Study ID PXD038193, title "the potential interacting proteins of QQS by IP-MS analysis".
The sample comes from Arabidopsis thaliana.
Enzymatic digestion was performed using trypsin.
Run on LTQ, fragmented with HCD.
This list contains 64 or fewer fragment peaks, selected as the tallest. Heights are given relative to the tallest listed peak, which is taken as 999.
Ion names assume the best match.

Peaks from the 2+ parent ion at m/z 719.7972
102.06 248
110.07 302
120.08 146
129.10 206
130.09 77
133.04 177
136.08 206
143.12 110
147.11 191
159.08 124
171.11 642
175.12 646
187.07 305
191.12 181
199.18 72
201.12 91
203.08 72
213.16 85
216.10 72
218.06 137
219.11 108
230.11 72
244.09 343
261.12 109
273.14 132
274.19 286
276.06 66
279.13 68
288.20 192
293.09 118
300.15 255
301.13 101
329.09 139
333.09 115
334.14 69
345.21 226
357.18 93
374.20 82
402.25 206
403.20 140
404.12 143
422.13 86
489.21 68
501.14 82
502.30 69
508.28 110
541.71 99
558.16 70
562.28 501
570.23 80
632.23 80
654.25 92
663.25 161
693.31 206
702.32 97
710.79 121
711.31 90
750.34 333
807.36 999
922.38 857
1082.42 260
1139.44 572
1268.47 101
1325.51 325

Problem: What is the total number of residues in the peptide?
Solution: A total of 13 residues.

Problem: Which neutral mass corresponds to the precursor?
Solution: 1437.580 Da = 2 × (m/z − 1.00728).

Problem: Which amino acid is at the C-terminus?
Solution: R (arginine).

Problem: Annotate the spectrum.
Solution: 175.12 [y1+ +R]; 274.19 [y2+ +V]; 402.25 [y3+ +Q]; 562.28 [y4+ +C(cam)]; 693.31 [y5+ +M]; 750.34 [y6+ +G]; 807.36 [y7+ +G]; 922.38 [y8+ +D]; 1082.42 [y9+ +C(cam)]; 541.71 [y9++]; 1139.44 [y10+ +G]; 570.23 [y10++]; 1268.47 [y11+ +E]; 1325.51 [y12+ +G]; 663.25 [y12++]; 171.11 [b2+ +IG]; 300.15 [b3+ +E]; 357.18 [b4+ +G]; 632.23 [b6+ +C(cam)D]; 654.25 [y12-H2O++]; 143.12 [a2+]; 710.79 [parent-H2O++]; 159.08 [int. GE-CO]; 187.07 [int. GE]; 218.06 [int. GC(cam)]; 244.09 [int. GEG]; 276.06 [int. C(cam)D]; 333.09 [int. GC(cam)D]; 404.12 [int. GEGC(cam)]; 102.06 [E immonium]; 133.04 [C(cam) immonium]

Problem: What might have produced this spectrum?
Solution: IGEGC(cam)DGGMC(cam)QVR
Confidence: secure, 99%

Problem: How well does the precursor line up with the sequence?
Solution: m/z (calc) = 719.7972; error = 0.0 ppm.

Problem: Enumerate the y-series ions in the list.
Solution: y1, y2, y3, y4, y5, y6, y7, y8, y9, y10, y11 and y12.